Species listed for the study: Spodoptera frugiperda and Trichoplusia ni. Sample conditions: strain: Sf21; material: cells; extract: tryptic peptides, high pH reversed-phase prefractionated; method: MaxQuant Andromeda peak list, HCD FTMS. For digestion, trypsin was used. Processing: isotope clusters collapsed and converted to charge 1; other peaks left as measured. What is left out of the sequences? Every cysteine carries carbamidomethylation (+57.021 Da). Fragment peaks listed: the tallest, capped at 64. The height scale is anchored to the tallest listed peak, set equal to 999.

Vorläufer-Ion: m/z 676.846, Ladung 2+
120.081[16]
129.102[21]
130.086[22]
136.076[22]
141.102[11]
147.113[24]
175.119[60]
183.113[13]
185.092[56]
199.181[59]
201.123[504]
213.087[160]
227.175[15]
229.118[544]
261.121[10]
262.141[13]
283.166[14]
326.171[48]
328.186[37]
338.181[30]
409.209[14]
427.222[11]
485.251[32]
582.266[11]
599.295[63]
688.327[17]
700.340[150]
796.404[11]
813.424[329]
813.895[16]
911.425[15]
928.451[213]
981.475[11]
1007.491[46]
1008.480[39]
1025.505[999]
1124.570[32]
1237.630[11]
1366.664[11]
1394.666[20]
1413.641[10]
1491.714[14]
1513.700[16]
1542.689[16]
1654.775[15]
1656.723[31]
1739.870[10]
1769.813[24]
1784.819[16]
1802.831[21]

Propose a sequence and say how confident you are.
DLVPDLTNFYR
Chance of being right: 0.99

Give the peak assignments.
imm F at 120.081; imm Y at 136.076; y_1 at 175.119; internal PD-CO at 185.092; a_2 at 201.123; internal PD at 213.087; b_2 at 229.118; internal PDL at 326.171; b_3 at 328.186; y_2 at 338.181; internal PDLT at 427.222; y_3 at 485.251; y_4-NH3 at 582.266; y_4 at 599.295; internal PDLTNF at 688.327; y_5 at 700.340; y_6-NH3 at 796.404; y_6 at 813.424; y_7-NH3 at 911.425; y_7 at 928.451; y_8-H2O at 1007.491; y_8-NH3 at 1008.480; y_8 at 1025.505; y_9 at 1124.570

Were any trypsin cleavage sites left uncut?
Zero.

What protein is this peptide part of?
Succinate dehydrogenase [ubiquinone] iron-sulfur subunit, mitochondrial (LOC118270413, A0A9R0EL03, Spodoptera frugiperda), residues 126 to 136 (not unique: other genes encoding it, 2).

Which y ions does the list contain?
y1, y2, y3, y4, y5, y6, y7, y8 and y9.

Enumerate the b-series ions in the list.
b2 and b3.